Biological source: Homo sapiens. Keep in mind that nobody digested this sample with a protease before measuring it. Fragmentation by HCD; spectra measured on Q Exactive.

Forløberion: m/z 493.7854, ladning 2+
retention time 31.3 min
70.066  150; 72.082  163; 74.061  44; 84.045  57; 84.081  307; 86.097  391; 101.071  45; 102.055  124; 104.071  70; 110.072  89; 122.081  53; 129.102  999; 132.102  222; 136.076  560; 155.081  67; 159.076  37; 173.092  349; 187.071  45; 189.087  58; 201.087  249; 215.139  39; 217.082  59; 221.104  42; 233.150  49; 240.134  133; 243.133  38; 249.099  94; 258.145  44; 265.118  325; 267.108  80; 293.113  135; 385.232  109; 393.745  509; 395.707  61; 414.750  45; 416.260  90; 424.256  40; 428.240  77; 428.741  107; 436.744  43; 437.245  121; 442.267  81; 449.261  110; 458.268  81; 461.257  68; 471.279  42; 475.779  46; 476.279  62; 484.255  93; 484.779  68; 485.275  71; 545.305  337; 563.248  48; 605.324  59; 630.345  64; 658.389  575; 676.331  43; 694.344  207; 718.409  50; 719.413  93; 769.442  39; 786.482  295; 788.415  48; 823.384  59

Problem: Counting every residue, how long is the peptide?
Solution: Its length is 8 residues.

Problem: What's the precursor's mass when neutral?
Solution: From (m/z − 1.00728) × 2 we get 985.556 Da.

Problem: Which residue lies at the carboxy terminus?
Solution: Leucine or isoleucine, L/I.

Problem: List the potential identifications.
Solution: AEKLERQL, probability 99%

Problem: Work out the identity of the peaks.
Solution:
84.045	imm E-H2O
84.081	imm K-NH3
86.097	imm L/I
101.071	imm Q
102.055	imm E
132.102	y1
173.092	a2
201.087	b2
240.134	int EK-H2O
243.133	y2-NH3
258.145	int EK
385.232	y6-NH3^2+
393.745	y6^2+
416.260	y3
424.256	b4-H2O
428.240	b7^2+
442.267	b4
449.261	y7-H2O^2+
458.268	y7^2+
484.779	parent-H2O^2+
485.275	parent-NH3^2+
545.305	y4
658.389	y5
786.482	y6

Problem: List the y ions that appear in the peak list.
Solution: y1, y3, y4, y5, y6 and y7.

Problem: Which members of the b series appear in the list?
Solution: b2, b4 and b7.

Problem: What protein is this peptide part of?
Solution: Ribosome biogenesis protein NOP53 (NOP53, Q9NZM5), residues 272 to 279.

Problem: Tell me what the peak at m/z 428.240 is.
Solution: Ion b7^2+ is the peak at m/z 428.240: the first 7 residues (AEKLERQ), charge 2+.